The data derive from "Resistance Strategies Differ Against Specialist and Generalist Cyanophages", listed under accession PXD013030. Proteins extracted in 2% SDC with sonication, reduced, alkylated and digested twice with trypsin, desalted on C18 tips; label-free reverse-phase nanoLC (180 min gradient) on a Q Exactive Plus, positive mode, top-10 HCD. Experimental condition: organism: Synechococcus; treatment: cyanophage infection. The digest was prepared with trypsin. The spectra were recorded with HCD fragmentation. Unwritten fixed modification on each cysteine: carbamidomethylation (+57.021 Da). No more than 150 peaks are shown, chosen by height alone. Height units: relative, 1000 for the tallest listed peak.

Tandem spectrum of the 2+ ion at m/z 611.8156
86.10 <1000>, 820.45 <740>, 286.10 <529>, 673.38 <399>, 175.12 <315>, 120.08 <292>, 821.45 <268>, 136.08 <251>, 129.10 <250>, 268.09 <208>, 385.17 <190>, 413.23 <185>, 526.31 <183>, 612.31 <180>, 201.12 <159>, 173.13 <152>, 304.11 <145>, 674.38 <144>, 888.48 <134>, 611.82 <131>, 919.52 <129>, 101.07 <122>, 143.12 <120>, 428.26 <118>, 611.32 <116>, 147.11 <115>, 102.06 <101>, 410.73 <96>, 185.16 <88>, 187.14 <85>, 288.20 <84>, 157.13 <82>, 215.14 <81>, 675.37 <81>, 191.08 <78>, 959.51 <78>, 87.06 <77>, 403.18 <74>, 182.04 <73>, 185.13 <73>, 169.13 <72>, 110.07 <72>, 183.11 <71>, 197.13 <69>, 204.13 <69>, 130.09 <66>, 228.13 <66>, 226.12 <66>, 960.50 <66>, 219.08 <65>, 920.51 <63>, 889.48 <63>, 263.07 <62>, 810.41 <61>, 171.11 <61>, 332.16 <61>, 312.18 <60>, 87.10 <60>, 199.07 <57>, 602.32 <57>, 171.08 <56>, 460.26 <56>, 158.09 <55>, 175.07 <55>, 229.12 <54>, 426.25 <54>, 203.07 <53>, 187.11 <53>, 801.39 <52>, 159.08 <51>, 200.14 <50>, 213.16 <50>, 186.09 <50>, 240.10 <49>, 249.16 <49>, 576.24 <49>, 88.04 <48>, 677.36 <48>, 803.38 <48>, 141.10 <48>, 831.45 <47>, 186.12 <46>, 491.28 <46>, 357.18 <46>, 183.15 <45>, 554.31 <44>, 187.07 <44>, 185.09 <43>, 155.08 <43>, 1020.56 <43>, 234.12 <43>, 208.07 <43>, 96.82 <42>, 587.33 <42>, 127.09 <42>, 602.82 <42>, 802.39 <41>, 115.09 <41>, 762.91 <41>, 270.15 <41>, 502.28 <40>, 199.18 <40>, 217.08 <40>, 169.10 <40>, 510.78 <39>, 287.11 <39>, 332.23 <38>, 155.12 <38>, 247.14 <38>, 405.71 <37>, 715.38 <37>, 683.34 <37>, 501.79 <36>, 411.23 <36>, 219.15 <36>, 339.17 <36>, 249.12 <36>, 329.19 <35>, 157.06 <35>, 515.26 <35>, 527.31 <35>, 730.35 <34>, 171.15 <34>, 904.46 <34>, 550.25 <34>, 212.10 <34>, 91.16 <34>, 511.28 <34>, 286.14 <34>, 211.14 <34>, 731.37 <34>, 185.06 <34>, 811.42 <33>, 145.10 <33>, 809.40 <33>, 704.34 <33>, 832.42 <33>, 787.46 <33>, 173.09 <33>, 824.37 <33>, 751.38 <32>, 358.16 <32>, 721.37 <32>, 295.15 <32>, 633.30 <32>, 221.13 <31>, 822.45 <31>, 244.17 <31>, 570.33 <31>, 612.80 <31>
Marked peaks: imm(L/I) (86.10) | imm(L/I) isotope (87.10) | a1 (88.04) | imm(H) (110.07) | imm(F) (120.08) | y1-17 (158.09) | internal TV-28 (173.13) | a2 (175.07) | y1 (175.12) | internal TV-18 (183.11) | b2-18 (185.06) | internal IT-28 (187.14) | internal IT-18 (197.13) | internal TV (201.12) | b2 (203.07) | internal IT (215.14) | internal VF-28 (219.15) | internal VF (247.14) | b3-18 (286.10) | b3-18 isotope (287.11) | internal FF (295.15) | b3 (304.11) | y2 (312.18) | b4-18 (385.17) | b4 (403.18) | y6^2+ (410.73) | y6^2+ isotope (411.23) | y3 (413.23) | y7^2+ (460.26) | y8-18^2+ (501.79) | y8^2+ (510.78) | y8^2+ isotope (511.28) | y4 (526.31) | y4 isotope (527.31) | b5 (550.25) | y9^2+ (554.31) | parent^2+ (611.82) | y5 (673.38) | y5 isotope (674.38) | b7 (810.41) | b7 isotope (811.42) | y6 (820.45) | y6 isotope (821.45) | y6 2nd isotope (822.45) | y7 (919.52) | y8 (1020.56)
Peptide candidates:
1) DSTVFFITHR: 99%
Chemical formula: C56H83N15O16
Calculated monoisotopic mass: 1221.6142 Da
Intensity explained: 51%
Observed mass: 1221.617 Da